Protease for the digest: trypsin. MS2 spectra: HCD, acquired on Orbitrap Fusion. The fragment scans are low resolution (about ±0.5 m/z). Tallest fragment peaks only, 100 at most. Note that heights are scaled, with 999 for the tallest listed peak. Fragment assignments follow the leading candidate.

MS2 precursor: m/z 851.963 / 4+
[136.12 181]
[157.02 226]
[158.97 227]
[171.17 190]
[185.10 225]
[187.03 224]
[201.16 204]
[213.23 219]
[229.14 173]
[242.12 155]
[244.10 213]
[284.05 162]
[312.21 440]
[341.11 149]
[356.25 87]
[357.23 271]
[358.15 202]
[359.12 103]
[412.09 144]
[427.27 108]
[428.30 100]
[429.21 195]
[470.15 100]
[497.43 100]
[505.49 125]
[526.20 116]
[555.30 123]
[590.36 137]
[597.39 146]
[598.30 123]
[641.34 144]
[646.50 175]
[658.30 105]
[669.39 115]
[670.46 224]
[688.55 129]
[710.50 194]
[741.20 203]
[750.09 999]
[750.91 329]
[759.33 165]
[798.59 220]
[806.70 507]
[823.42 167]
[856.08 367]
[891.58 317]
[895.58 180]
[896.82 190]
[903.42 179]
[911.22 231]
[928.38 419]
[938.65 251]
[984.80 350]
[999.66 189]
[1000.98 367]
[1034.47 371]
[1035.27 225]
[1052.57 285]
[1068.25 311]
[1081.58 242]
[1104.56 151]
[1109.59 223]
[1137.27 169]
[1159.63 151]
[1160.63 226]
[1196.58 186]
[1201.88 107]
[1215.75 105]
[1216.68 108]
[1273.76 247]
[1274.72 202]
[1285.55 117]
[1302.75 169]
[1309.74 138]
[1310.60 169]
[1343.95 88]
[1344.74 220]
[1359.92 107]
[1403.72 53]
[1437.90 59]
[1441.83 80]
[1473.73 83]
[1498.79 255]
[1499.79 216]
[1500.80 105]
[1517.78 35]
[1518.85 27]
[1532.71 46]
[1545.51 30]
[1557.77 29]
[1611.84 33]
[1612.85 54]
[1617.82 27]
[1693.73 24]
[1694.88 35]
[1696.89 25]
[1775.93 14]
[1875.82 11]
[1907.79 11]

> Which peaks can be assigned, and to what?
m/z 312.21: y2
m/z 427.27: y3
m/z 526.20: y4
m/z 597.39: y5
m/z 710.50: y6
m/z 823.42: y7
m/z 1052.57: y10
m/z 1215.75: y11
m/z 1302.75: y12
m/z 1498.79: y14
m/z 750.09: y14++
m/z 1611.84: y15
m/z 806.70: y15++
m/z 856.08: y16++
m/z 891.58: y17++
m/z 984.80: y19++
m/z 670.46: b5
m/z 1109.59: b9
m/z 555.30: b9++
m/z 1196.58: b10
m/z 1309.74: b11
m/z 1437.90: b12
m/z 1694.88: b15
m/z 1775.93: b16-H2O
m/z 187.03: a2
m/z 1081.58: a9
m/z 157.02: y1-H2O or y2++
m/z 136.12: immonium Y
m/z 158.97: immonium W
m/z 1499.79: y14 isotope

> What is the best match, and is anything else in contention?
TLWRIPENVSLQDAAVLPVSYGTAILAVDHR
Confidence: near certain
Other candidates: -